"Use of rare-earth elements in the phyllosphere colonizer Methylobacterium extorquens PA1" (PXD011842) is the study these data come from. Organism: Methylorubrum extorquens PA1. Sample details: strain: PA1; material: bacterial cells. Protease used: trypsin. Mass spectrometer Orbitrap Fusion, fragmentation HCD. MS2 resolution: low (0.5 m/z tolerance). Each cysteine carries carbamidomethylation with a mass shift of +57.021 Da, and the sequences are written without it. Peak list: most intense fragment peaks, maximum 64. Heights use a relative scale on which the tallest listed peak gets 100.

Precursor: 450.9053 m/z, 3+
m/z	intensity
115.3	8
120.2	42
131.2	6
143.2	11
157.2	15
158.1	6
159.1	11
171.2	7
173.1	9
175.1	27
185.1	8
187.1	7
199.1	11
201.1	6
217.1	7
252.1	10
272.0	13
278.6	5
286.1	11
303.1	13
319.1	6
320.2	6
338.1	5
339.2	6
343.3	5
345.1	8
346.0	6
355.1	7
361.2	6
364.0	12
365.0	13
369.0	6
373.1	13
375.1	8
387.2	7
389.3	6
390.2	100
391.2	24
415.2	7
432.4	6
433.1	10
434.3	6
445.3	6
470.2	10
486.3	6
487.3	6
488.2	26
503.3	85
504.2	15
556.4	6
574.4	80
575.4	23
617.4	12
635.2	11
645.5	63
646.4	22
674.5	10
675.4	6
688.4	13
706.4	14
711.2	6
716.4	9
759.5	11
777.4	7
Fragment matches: 175.1: y1 +R; 303.1: y2 +Q; 390.2: y3 +S; 503.3: y4 +L; 252.1: y4^2+; 574.4: y5 +A; 645.5: y6 +A; 716.4: y7 +A; 432.4: y8^2+ +F; 159.1: b2 +TG; 272.0: b3 +L; 488.2: b5 +TD; 635.2: b6 +F; 706.4: b7 +A; 777.4: b8 +A; 389.3: b8^2+; 486.3: y4-17; 556.4: y5-18; 470.2: b5-18; 131.2: a2; 373.1: b4 or y3-17; 120.2: imm. F; 391.2: y3 13C; 504.2: y4 13C; 575.4: y5 13C; 646.4: y6 13C
Best hit: TGLTDFAAALSQR [near certain]
Elemental formula: C58H95N17O20
Backbone bonds with an ion: 10 of 12
Residues the ladder does not order: T1-G2, T4-D5